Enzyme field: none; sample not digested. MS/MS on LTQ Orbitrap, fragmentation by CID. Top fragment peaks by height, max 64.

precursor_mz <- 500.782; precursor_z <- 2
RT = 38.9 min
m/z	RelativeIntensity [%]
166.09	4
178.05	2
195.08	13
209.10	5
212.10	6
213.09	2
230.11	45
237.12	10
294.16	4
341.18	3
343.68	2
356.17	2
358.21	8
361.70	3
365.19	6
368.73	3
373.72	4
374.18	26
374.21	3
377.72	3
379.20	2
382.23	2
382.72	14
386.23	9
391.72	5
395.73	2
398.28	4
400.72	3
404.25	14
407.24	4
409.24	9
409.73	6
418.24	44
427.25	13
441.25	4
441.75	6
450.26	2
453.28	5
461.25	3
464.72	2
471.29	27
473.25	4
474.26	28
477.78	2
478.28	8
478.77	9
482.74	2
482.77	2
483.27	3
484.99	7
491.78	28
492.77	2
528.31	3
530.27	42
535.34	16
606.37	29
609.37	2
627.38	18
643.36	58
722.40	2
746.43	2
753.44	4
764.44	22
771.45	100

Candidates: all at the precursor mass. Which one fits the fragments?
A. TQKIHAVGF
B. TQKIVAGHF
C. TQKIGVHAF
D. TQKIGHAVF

TQKIGVHAF, listed as C.

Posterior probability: 99%
Matched peaks:
y(1) +F: 166.09
y(2) +A: 237.12
y(3) +H: 374.18
y(4) +V: 473.25
y(5) +G: 530.27
y(6) +I: 643.36
y(7) +K: 771.45
y(7)²⁺: 386.23
y(8)²⁺ +Q: 450.26
b(2) +TQ: 230.11
b(3) +K: 358.21
b(4) +I: 471.29
b(5) +G: 528.31
b(6) +V: 627.38
b(7) +H: 764.44
b(7)²⁺: 382.72
b(8)²⁺ +A: 418.24
y(3)-H2O: 356.17
y(7)-NH3²⁺: 377.72
y(8)-NH3²⁺: 441.75
b(2)-H2O: 212.10
b(2)-NH3: 213.09
b(3)-NH3: 341.18
b(4)-H2O: 453.28
b(6)-H2O: 609.37
b(7)-H2O: 746.43
b(7)-H2O²⁺: 373.72
b(7)-NH3²⁺: 374.21
b(8)-H2O²⁺: 409.24
b(8)-NH3²⁺: 409.73
precursor-H2O²⁺: 491.78
int. HA: 209.10
int. GVH: 294.16
int. GVHA: 365.19
int. KIGV: 398.28
int. IGVH: 407.24